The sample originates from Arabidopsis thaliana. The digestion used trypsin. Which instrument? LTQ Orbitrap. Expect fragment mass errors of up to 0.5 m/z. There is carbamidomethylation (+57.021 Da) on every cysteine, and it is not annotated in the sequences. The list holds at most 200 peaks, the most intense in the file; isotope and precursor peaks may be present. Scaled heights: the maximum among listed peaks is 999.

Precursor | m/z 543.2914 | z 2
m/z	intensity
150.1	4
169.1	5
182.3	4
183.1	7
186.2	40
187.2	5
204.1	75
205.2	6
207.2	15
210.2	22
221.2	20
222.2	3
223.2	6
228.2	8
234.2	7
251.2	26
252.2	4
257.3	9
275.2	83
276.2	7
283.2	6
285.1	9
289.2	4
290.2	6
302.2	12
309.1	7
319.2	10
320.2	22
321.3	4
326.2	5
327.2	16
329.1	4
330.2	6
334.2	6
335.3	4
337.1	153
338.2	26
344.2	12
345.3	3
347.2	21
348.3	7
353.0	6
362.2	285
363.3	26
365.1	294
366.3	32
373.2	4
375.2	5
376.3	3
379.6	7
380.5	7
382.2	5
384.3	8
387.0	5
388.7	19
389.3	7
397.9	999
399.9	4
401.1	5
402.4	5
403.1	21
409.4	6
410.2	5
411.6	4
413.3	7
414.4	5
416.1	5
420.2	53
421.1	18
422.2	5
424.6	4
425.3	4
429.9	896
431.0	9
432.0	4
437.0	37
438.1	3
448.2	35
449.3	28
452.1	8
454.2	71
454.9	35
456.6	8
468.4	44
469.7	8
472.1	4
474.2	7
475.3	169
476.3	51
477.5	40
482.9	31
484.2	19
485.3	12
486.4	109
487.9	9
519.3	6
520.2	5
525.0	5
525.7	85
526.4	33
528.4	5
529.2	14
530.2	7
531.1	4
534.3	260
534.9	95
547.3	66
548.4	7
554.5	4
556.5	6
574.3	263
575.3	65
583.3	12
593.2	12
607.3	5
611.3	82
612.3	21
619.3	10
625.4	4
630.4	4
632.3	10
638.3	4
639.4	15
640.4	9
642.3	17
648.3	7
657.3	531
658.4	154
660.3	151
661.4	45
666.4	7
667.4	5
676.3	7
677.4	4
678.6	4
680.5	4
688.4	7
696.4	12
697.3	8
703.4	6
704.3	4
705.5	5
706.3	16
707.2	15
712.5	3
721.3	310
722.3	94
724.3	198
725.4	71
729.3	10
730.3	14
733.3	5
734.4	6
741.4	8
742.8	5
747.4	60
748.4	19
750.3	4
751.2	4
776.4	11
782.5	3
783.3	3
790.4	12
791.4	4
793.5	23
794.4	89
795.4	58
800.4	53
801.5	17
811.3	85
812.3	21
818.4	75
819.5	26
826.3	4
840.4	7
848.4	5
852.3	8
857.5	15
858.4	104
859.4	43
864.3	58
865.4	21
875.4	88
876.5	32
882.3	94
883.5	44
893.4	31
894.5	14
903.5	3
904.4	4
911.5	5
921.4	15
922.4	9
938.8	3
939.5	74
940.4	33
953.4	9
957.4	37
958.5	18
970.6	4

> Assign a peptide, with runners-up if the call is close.
GGLHM(ox)VLSAGK [high]

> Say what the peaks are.
- y2-H2O+, 186.2
- y2+, 204.1
- y3+, 275.2
- a4+, 337.1
- b4-H2O+, 347.2
- y4+, 362.2
- y4+ 13C, 363.3
- b4+, 365.1
- b4+ 13C, 366.3
- y8++, 429.9
- y5+, 475.3
- y5+ 13C, 476.3
- y9++, 486.4
- precursor-H2O++, 534.3
- y6+, 574.3
- y6+ 13C, 575.3
- b6+, 611.3
- b6+ 13C, 612.3
- y7+, 721.3
- y7+ 13C, 722.3
- b7+, 724.3
- b7+ 13C, 725.4
- b8+, 811.3
- b8+ 13C, 812.3
- y8+, 858.4
- y8+ 13C, 859.4
- b9-H2O+, 864.3
- b9-H2O+ 13C, 865.4
- b9+, 882.3
- b9+ 13C, 883.5
- b10+, 939.5
- b10+ 13C, 940.4

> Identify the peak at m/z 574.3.
m/z 574.3: y6+, the last 6 residues (VLSAGK), charge 1+.

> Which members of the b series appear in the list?
b4, b6, b7, b8, b9 and b10.

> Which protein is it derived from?
Root phototropism protein 3 (RPT3, Q9FMF5), residues 342 to 352 (not unique: other genes encoding it, 3).